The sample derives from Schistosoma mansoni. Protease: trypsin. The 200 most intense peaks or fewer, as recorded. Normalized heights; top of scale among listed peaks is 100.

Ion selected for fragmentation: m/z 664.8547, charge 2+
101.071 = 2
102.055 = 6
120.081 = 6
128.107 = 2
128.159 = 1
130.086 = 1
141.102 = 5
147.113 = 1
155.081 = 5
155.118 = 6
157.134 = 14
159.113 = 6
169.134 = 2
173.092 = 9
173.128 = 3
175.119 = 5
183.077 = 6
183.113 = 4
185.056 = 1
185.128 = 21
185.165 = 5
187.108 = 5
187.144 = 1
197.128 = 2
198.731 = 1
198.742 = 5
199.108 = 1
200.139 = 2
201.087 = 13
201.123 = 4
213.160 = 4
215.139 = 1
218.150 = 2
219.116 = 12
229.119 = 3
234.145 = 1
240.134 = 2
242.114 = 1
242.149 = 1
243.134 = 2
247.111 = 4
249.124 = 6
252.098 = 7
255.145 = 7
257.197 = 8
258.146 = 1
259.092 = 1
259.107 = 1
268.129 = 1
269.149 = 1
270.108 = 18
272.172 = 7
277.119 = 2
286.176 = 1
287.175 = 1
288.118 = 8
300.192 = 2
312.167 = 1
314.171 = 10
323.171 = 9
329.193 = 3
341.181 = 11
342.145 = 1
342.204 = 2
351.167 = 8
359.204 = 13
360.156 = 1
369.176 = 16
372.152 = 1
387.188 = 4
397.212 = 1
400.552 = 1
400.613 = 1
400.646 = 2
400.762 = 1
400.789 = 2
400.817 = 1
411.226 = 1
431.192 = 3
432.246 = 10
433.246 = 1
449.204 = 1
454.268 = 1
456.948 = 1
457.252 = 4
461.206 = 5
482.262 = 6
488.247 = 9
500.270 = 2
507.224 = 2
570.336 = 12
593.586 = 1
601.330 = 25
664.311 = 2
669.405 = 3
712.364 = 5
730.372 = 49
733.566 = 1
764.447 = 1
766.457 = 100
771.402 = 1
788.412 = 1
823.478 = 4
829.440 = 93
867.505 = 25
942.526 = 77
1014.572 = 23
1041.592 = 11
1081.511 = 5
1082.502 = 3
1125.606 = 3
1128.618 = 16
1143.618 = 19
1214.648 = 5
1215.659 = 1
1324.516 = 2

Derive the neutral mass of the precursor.
Mass (neutral) 1327.695 Da, computed as (m/z − 1.00728) × 2.

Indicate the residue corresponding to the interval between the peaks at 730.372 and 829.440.
Subtraction gives 99.068, which matches the residue mass of valine (V) (99.068).

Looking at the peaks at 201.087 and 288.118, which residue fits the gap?
gap=87.031; residue=serine (S); residue mass=87.032

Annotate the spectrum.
{"829.440": "y7", "942.526": "y8", "730.372": "y6", "601.330": "y5", "270.108": "b3-H2O", "369.176": "b4-H2O", "1128.618": "y10", "359.204": "y3", "201.087": "b2", "1041.592": "y9", "173.092": "a2", "488.247": "y4", "288.118": "b3", "255.145": "y2-NH3", "272.172": "y2", "482.262": "b5-H2O", "159.113": "internal SV-CO", "183.077": "b2-H2O", "102.055": "a1", "187.108": "internal SV", "175.119": "y1", "712.364": "y6-H2O", "185.165": "internal VI-CO", "387.188": "b4", "201.123": "internal VE-CO", "213.160": "internal VI", "229.119": "internal VE", "300.192": "internal SVI", "342.204": "internal IVE", "240.134": "internal ASV-H2O", "243.134": "internal EL", "500.270": "b5", "258.146": "internal ASV", "215.139": "internal EL-CO"}

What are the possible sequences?
EASVIVELESPR
Estimated probability: 0.99
Not ruled out: -

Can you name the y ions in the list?
y1, y2, y3, y4, y5, y6, y7, y8, y9 and y10.